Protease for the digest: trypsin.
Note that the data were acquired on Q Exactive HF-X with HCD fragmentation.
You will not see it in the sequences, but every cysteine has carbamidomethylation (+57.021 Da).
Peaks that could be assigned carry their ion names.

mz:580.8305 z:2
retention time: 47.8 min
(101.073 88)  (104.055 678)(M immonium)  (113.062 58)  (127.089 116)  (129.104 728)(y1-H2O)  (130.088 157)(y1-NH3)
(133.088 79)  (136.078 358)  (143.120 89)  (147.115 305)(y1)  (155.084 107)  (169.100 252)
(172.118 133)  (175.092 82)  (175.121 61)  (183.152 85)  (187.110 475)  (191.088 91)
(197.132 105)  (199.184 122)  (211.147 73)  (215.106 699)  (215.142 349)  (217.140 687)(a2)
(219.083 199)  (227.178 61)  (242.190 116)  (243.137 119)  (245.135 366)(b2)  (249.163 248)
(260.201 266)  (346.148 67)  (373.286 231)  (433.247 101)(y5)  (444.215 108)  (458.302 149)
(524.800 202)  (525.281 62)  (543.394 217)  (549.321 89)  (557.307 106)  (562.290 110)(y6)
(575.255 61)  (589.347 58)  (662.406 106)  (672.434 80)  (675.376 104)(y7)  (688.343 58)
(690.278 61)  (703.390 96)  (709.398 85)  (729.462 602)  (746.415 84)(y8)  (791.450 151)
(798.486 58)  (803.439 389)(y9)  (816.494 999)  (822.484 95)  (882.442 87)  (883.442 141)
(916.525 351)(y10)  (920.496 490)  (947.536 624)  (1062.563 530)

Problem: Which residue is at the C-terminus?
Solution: Lysine (K).

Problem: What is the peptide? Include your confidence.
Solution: MLLGAIEAGGTK
Match probability: 0.99
Apparently also in the isolation window: VDMSGEGIILK, charge 2, m/z 581.32; its peaks: b2 215.106, y2 260.201, b3 346.148, y3 373.286, y5 543.394, y6 672.434, y7 729.462, y8 816.494, y9 947.536, y10 1062.563